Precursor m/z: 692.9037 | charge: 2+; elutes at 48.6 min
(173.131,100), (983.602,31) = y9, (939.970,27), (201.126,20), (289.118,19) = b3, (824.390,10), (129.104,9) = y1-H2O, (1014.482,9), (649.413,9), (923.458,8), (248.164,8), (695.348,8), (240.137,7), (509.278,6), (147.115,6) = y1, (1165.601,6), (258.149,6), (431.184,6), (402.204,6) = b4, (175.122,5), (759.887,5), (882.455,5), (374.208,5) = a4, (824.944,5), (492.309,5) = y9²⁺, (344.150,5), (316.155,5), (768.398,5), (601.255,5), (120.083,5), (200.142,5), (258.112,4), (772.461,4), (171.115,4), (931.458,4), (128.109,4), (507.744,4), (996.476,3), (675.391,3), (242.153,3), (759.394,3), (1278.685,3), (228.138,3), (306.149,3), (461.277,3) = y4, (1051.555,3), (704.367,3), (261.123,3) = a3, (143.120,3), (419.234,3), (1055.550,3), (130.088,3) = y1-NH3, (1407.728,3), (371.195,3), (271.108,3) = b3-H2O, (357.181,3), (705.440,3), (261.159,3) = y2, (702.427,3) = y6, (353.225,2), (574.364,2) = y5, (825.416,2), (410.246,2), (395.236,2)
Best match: SSNLPAIQLTVNK, near certain, 99%
PTMs: none; Chemical formula: C60H105N17O20; Precursor error: +14.9 ppm; Cleavages seen: 7 of 12; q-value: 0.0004; Measured neutral mass: 1383.793 Da
Another precursor seems to contribute: SIDDIQELNKVEADNFTK, 3+, precursor 693.69. Ions: b2 201.126, y2 248.164, b3 316.155, y3 395.236, b4 431.184, y4 509.278, y6 695.348, y7 824.390, y8 923.458, y9 1051.555, y10 1165.601, y11 1278.685, y12 1407.728

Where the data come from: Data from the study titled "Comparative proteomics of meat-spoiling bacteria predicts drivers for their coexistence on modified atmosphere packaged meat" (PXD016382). Recorded for this sample: material: bacterial cells; medium: meat simulation medium; time: exponential growth phase. Digested with trypsin. Fragment spectra were generated by HCD and measured on Q Exactive HF-X.